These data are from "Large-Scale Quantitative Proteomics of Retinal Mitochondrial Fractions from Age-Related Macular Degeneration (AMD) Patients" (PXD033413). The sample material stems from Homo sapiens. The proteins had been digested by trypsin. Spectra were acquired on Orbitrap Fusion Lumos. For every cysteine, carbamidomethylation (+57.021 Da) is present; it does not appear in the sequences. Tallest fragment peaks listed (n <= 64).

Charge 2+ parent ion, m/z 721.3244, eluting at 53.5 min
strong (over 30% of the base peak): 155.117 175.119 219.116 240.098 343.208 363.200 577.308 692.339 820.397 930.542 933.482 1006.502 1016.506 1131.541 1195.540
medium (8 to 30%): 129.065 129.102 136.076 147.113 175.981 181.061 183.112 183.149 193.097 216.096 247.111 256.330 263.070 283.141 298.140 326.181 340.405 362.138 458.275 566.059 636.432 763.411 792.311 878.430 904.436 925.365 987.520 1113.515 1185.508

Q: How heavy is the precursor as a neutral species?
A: With 1.00728 as the proton mass, (m/z − 1.00728) × 2 = 1440.634 Da.

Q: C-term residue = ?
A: R (arginine).

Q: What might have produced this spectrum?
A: M[Oxidation]VDM[Oxidation]LQDSFPAR (99%)

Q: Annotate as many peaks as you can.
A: 175.12 y1; 343.21 y3; 577.31 y5; 692.34 y6; 820.40 y7; 933.48 y8; 1195.54 y10; 247.11 b2; 362.14 b3; 326.18 y3-NH3; 1131.54 y10-CH4SO; 183.11 b2-CH4SO; 298.14 b3-CH4SO; 219.12 a2; 263.07 internal-DM[Oxidation]

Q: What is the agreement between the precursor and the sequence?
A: Since the calculated m/z is 721.3261, the error works out to -2.4 ppm.

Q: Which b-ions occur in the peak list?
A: b2 and b3.

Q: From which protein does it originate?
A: Retinaldehyde-binding protein 1 (RLBP1, P12271), residues 223 to 234.

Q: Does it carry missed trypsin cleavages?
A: None.